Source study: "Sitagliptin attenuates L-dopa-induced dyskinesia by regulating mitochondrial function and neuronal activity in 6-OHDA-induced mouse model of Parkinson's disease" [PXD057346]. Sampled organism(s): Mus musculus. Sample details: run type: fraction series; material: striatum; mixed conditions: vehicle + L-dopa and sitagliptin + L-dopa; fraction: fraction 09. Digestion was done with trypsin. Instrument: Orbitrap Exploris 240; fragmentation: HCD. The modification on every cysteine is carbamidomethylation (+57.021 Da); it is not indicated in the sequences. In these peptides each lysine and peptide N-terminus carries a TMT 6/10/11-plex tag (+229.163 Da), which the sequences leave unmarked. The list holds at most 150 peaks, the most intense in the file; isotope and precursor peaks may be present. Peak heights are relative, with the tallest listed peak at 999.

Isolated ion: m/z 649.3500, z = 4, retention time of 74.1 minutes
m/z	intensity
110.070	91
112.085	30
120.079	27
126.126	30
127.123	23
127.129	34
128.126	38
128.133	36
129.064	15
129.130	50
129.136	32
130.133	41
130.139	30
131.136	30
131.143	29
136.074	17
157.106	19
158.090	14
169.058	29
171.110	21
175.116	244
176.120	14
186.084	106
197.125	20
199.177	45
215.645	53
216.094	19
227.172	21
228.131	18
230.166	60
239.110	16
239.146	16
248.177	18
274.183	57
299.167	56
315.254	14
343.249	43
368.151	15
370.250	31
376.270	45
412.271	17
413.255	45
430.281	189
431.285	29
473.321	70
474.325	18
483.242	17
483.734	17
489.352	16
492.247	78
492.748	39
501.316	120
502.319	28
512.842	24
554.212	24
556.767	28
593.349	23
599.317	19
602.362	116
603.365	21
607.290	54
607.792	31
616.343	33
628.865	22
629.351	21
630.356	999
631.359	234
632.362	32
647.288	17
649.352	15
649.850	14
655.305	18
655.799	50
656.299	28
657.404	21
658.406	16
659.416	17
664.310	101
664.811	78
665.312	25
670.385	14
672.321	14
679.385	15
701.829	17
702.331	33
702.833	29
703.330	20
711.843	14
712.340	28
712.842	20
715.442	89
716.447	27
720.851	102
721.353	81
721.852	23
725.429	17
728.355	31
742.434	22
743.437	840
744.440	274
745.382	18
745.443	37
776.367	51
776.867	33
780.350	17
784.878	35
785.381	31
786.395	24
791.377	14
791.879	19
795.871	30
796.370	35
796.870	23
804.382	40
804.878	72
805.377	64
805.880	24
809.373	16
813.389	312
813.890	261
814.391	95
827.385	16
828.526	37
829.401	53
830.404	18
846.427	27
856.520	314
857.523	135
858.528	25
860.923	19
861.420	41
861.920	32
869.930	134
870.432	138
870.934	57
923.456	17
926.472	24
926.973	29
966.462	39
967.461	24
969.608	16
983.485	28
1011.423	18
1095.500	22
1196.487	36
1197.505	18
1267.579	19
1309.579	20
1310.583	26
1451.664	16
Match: LSAELLLGQLNTEHTEADVRR
Confidence: confident, 99%
Other candidates: none found
Modifications: only the fixed ones
Elemental formula: C108[13C]4H189N32[15N]O37
Monoisotopic mass: 2593.4027 Da
Precursor error: -12.2 ppm
Cleavages seen: 18 of 20
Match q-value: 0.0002
Taxon: Mus musculus
Measured neutral mass: 2593.371 Da
Peaks accounted for: immonium H at 110.070, immonium R-NH3 at 112.085, tag reporter at 126.126, tag reporter at 127.123, tag reporter at 127.129, tag reporter at 128.126, tag reporter at 128.133, tag reporter at 129.130, tag reporter at 129.136, tag reporter at 130.133, tag reporter at 130.139, tag reporter at 131.136, tag reporter at 131.143, y1-H2O at 157.106, y1-NH3 at 158.090, internal-LG at 171.110, y1 at 175.116, y1 13C at 176.120, internal-GQ at 186.084, internal-LL-CO at 199.177, y3(2+) at 215.645, internal-NT at 216.094, internal-LL at 227.172, internal-LN at 228.131, tag ion at 230.166, internal-HT at 239.110, internal-LGQ at 299.167, a1 at 315.254, b1 at 343.249, internal-TEH at 368.151, b2-H2O at 412.271, y3-NH3 at 413.255, b2 at 430.281, b2 13C at 431.285, a3 at 473.321, a3 13C at 474.325, y8-H2O(2+) at 483.242, y8-NH3(2+) at 483.734, y8(2+) at 492.247, y8(2+) 13C at 492.748, b3 at 501.316, b3 13C at 502.319, y9(2+) at 556.767, y5-NH3 at 599.317, a4 at 602.362, a4 13C at 603.365, y10(2+) at 607.290, y10(2+) 13C at 607.792, y5 at 616.343, b4 at 630.356, b4 13C at 631.359, b4 13C2 at 632.362, precursor(4+) at 649.352, y11-H2O(2+) at 655.305, y11-NH3(2+) at 655.799, y11-NH3(2+) 13C at 656.299, y11(2+) at 664.310, y11(2+) 13C at 664.811, y11(2+) 13C2 at 665.312, y12-H2O(2+) at 711.843, y12-NH3(2+) at 712.340, y12-NH3(2+) 13C at 712.842, a5 at 715.442, a5 13C at 716.447, y12(2+) at 720.851, y12(2+) 13C at 721.353, y12(2+) 13C2 at 721.852, b5-H2O at 725.429, y6-NH3 at 728.355, b5 at 743.437, b5 13C at 744.440, y6 at 745.382, b5 13C2 at 745.443, y13-NH3(2+) at 776.367, y13-NH3(2+) 13C at 776.867, y13(2+) at 784.878, y13(2+) 13C at 785.381, y14-H2O(2+) at 804.382, y14-NH3(2+) at 804.878, y14-NH3(2+) 13C at 805.377, y14-NH3(2+) 13C2 at 805.880, y14(2+) at 813.389, y14(2+) 13C at 813.890, y14(2+) 13C2 at 814.391, a6 at 828.526, y7-NH3 at 829.401, y7-NH3 13C at 830.404, y7 at 846.427, b6 at 856.520, b6 13C at 857.523, b6 13C2 at 858.528, y15-H2O(2+) at 860.923, y15-NH3(2+) at 861.420, y15-NH3(2+) 13C at 861.920, y15(2+) at 869.930, y15(2+) 13C at 870.432, y15(2+) 13C2 at 870.934, y16(2+) at 926.472, y16(2+) 13C at 926.973, y8-NH3 at 966.462, y8-NH3 13C at 967.461, b7 at 969.608, y8 at 983.485, y9-NH3 at 1095.500, y11-NH3 at 1310.583